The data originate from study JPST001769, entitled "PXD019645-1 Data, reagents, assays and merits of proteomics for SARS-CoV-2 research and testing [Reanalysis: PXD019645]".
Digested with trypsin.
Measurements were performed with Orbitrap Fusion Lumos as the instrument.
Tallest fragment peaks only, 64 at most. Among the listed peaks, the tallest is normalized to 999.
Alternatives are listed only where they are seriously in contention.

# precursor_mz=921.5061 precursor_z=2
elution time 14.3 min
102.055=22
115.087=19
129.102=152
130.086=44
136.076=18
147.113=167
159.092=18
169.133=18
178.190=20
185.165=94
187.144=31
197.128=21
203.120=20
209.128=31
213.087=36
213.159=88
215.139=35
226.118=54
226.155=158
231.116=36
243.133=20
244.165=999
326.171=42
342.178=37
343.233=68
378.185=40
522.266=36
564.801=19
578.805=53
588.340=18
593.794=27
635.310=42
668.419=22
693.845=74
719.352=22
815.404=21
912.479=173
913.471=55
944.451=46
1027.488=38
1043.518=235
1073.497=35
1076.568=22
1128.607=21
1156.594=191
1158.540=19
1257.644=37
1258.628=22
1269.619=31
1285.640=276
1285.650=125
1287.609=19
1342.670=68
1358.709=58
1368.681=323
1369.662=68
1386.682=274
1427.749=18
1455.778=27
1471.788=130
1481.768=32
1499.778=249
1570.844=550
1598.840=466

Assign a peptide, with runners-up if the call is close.
VLEGLREDMLETLVPK
Confidence in the match: firm, 99%

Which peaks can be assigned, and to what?
102.055,imm(E)
129.102,y1-H2O
130.086,y1-NH3
147.113,y1
169.133,internal VP-CO
185.165,a2
187.144,internal TL-CO
197.128,internal VP
213.159,b2
215.139,internal TL
226.155,y2-H2O
243.133,internal LE
244.165,y2
343.233,y3
522.266,b9(2+)
578.805,b10(2+)
668.419,b6
693.845,b12(2+)
912.479,b8
1043.518,b9
1128.607,a10
1156.594,b10
1257.644,a11
1285.650,b11
1368.681,b12-H2O
1369.662,b12-NH3
1386.682,b12
1471.788,a13
1481.768,b13-H2O
1499.778,b13
1570.844,a14
1598.840,b14

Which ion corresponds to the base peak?
Ion: y2. m/z: 244.165. Corresponds to the last 2 residues (PK), charge 1+.

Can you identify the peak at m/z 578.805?
m/z 578.805 represents b10(2+), namely the first 10 residues (VLEGLREDML), charge 2+.